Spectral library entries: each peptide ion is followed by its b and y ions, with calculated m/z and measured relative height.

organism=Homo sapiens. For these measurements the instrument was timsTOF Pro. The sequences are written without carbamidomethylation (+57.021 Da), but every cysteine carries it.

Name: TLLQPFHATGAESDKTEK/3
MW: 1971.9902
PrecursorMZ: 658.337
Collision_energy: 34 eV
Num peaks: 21
215.1390 61 b2
328.2231 29 b3
377.2031 34 y3
454.2220 7 y8 2+
456.2816 37 b4
505.2980 9 y4
533.2566 24 y10 2+
553.3344 33 b5
568.7751 39 y11 2+
637.3046 51 y12 2+
707.3570 8 y6
710.8388 47 y13 2+
759.3652 100 y14 2+
836.3996 32 y7
849.4283 33 b16 2+
879.9365 64 y16 2+
907.4367 16 y8
964.4582 21 y9
1065.5059 47 y10
1136.5430 26 y11
1273.6019 24 y12

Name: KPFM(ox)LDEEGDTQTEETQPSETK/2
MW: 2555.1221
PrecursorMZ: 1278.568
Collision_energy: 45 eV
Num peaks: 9
464.2351 22 y4
561.2878 37 y5
689.3464 25 y6
748.3698 19 b6
790.3941 22 y7
877.4124 12 b7
1178.5034 30 b10
1277.5856 31 y11
1279.5511 100 b11

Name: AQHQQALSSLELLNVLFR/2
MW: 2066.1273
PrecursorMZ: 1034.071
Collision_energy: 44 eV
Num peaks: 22
322.1874 94 y2
337.1619 98 b3
435.2714 100 y3
465.2205 15 b4
534.3398 91 y4
593.2791 61 b5
648.3828 60 y5
664.3162 81 b6
761.4669 49 y6
777.4002 60 b7
864.4323 57 b8
874.5509 35 y7
951.4643 24 b9
1003.5935 41 y8
1116.6776 20 y9
1193.5909 26 b11
1203.7096 10 y10
1290.7416 28 y11
1306.6750 12 b12
1403.8257 19 y12
1419.7590 23 b13
1474.8628 43 y13

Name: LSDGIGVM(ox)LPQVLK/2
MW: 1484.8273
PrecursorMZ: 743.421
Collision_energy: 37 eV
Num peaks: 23
201.1234 41 b2
260.1969 44 y2
316.1503 32 b3
359.2653 30 y3
373.1718 52 b4
486.2558 42 b5
487.3239 33 y4
543.2773 10 b6
584.3766 100 y5
642.3457 19 b7
697.4607 70 y6
789.3811 16 b8
844.4961 36 y7
902.4652 19 b9
943.5645 18 y8
999.5179 20 b10
1000.5859 69 y9
1113.6700 41 y10
1170.6915 14 y11
1226.6449 20 b12
1285.7184 11 y12
1339.7290 10 b13
1372.7505 10 y13

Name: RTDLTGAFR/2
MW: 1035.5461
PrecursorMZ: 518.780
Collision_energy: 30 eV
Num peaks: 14
258.1561 8 b2
322.1874 15 y2
373.1830 68 b3
393.2245 7 y3
450.2459 18 y4
486.2671 19 b4
551.2936 40 y5
587.3148 8 b5
644.3362 42 b6
664.3777 100 y6
715.3734 88 b7
779.4046 34 y7
862.4418 21 b8
880.4523 32 y8

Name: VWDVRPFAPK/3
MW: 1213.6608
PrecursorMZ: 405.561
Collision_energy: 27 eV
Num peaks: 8
244.1656 61 y2
465.2638 99 y8 2+
558.3035 100 y9 2+
559.3239 59 y5
715.4250 44 y6
814.4934 29 y7
900.4727 15 b7
929.5203 67 y8

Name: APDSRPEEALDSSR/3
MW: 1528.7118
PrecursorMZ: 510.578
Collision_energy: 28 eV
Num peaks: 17
289.1506 26 y5 2+
349.1830 51 y3
441.7012 16 b8 2+
464.2100 39 y4
502.2382 16 y9 2+
527.2573 4 b5
577.2940 21 y5
580.2888 27 y10 2+
623.8047 100 y11 2+
624.3100 23 b6
648.3311 24 y6
681.3182 55 y12 2+
729.8446 27 y13 2+
882.3952 19 b8
906.4163 17 y8
953.4323 12 b9
1003.4691 8 y9

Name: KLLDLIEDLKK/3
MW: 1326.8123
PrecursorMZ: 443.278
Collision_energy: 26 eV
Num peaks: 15
242.1863 48 b2
275.2078 30 y2
355.2704 31 b3
388.2918 100 y3
470.2973 49 b4
503.3188 33 y4
543.8239 29 y9 2+
583.3813 88 b5
632.3614 46 y5
696.4655 14 b6
745.4454 24 y6
858.5295 23 y7
940.5350 26 b8
973.5565 7 y8
1086.6405 5 y9

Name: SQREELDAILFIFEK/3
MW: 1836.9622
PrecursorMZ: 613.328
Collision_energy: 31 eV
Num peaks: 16
276.1554 68 y2
372.1990 42 b3
423.2238 19 y3
465.2198 96 b8 2+
536.3079 59 y4
630.2842 100 b5
683.3763 83 y5
708.3801 47 b12 2+
796.4603 52 y6
846.4356 51 b14 2+
858.3952 10 b7
909.5444 36 y7
929.4323 64 b8
980.5815 28 y8
1042.5164 41 b9
1095.6085 24 y9

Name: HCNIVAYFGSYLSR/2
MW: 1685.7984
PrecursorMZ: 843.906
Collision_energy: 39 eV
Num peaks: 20
262.1510 27 y2
298.0968 54 b2
375.2350 9 y3
412.1398 25 b3
525.2238 50 b4
538.2984 11 y4
624.2922 100 b5
625.3304 27 y5
682.3519 31 y6
695.3293 24 b6
829.4203 36 y7
858.3927 12 b7
992.4836 39 y8
1005.4611 15 b8
1062.4825 16 b9
1063.5208 11 y9
1162.5891 14 y10
1275.6732 21 y11
1389.7162 17 y12
1549.7468 11 y13